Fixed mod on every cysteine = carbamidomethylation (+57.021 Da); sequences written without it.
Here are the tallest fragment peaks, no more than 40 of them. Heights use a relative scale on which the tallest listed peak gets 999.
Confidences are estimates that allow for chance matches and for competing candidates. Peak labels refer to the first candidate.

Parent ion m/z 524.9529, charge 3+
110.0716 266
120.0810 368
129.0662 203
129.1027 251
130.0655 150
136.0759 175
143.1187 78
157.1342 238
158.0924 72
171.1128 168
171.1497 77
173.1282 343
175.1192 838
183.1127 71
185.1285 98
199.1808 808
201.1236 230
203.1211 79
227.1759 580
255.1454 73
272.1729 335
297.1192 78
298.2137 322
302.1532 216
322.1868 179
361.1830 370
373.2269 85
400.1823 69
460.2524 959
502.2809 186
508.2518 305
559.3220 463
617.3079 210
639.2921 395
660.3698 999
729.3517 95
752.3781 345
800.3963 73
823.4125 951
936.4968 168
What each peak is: 143.12 is a2 | 158.09 is y1-NH3 | 171.11 is b2 | 175.12 is y1 | 302.15 is b3 | 361.18 is y3 | 460.25 is y4 | 559.32 is y5 | 660.37 is y6 | 800.40 is b9
Possible peptides:
* IGMVGGVDAITVVADR (99%)
Elemental formula: C67H117N19O22S | Theoretical neutral mass: 1571.8341 Da | Share of listed intensity explained: 35% | Backbone bonds with an ion: 8 of 15 | Protein: hydroxymethylpyrimidine kinase (Pden_0042, A1AY15) | Observed mass: 1571.837 Da
Probable co-eluting peptide: ILALMGEFR, 2+, precursor 525.29. Ions: 227.18 is b2 | 298.21 is b3 | 322.19 is y2 | 508.25 is y4 | 639.29 is y5 | 752.38 is y6 | 823.41 is y7 | 936.50 is y8

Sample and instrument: This sample is of Paracoccus denitrificans PD1222 origin. Sample conditions: strain: PD1222; material: cells; time: mid-exponential phase; extract: SDS lysate, tryptic peptides (SP3). Protease for the digest: trypsin. For these measurements the instrument was Q Exactive.